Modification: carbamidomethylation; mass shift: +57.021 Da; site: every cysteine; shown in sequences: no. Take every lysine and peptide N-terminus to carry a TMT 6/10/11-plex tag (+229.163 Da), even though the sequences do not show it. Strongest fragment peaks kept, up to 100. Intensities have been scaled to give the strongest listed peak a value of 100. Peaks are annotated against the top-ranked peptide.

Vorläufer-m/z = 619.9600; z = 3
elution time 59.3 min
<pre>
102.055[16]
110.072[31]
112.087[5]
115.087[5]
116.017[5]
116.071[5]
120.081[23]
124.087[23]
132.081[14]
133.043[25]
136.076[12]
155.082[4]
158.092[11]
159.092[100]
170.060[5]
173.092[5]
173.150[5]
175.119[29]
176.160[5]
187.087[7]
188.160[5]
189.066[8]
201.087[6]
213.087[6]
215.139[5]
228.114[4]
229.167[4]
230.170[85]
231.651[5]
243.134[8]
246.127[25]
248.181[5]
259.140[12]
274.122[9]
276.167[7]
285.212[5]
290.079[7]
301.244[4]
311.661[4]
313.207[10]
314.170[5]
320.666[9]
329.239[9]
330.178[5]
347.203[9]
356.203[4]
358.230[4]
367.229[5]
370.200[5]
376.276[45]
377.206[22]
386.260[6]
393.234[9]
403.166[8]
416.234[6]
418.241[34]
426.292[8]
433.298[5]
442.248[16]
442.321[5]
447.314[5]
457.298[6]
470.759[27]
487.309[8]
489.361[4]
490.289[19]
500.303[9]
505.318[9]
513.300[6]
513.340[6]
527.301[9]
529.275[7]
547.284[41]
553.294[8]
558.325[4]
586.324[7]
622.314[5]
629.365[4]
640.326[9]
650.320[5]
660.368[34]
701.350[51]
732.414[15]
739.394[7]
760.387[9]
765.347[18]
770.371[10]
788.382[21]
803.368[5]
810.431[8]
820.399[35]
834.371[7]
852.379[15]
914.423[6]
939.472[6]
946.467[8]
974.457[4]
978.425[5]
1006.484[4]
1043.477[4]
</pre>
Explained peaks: y1 +R at 175.119; y2 +T at 276.167; y3 +A at 347.203; y4 +A at 418.241; y5 +E at 547.284; y6 +I at 660.368; y7 +C at 820.399; y8 +W at 1006.484; b1 +M(+15.99) at 377.206; b2 +L at 490.289; b3 +C at 650.320; b4 +D at 765.347; b5 +S at 852.379; y1-NH3 at 158.092; y2-NH3 at 259.140; y3-NH3 at 330.178; y5-H2O at 529.275; y7-NH3 at 803.368; b2-CH4SO at 426.292; b3-CH4SO at 586.324; b4-CH4SO at 701.350; b5-CH4SO at 788.382; b5-H2O at 834.371; b6-CH4SO at 974.457; internal-IEA at 314.170; internal-CIE at 403.166; imm E at 102.055; imm R-NH3 at 112.087; imm C(cam) at 133.043; imm W at 159.092; cleaved tag at 230.170
Possible identities:
1) M(+15.99)LCDSWCIEAATR	99%
Modified residues: oxidation on M1
Elemental formula: C74[13C]4H125N20[15N]O25S3
Monoisotopic mass: 1856.8422 Da
Error: +8.6 ppm
Share of listed intensity explained: 52%
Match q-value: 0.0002
Precursor neutral mass: 1856.858 Da
Stretches of unproven order: none

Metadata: Source species: Mus musculus. Conditions of this sample: material: skeletal muscle. Digest: trypsin. Instrument: Q Exactive HF.